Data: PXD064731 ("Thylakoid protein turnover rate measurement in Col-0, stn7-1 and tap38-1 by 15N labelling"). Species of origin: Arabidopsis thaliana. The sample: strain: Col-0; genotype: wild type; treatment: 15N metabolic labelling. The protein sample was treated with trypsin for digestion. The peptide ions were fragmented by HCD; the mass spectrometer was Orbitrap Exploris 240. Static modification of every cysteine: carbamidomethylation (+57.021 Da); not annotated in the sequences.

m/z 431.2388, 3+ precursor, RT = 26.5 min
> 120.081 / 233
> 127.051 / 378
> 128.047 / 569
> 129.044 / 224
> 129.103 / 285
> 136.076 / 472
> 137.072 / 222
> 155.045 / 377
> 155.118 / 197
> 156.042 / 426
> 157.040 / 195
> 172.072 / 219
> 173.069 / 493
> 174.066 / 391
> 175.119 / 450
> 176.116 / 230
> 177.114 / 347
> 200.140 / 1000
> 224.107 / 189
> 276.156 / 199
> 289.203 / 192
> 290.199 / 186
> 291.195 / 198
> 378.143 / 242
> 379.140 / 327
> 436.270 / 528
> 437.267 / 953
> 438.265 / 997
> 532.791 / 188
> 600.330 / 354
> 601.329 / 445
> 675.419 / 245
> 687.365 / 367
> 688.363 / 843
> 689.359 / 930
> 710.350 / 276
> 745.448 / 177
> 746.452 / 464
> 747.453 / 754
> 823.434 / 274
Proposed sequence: NIAAVIYRDEK
P(correct): 0.90
Modified residues: none | Chemical formula: C57H94N16O18 | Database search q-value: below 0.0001
Annotated peaks: 129.103 y1-H2O | 136.076 immonium Y | 200.140 a2 | 276.156 y2 | 532.791 y9²⁺ | 710.350 y5 | 823.434 y6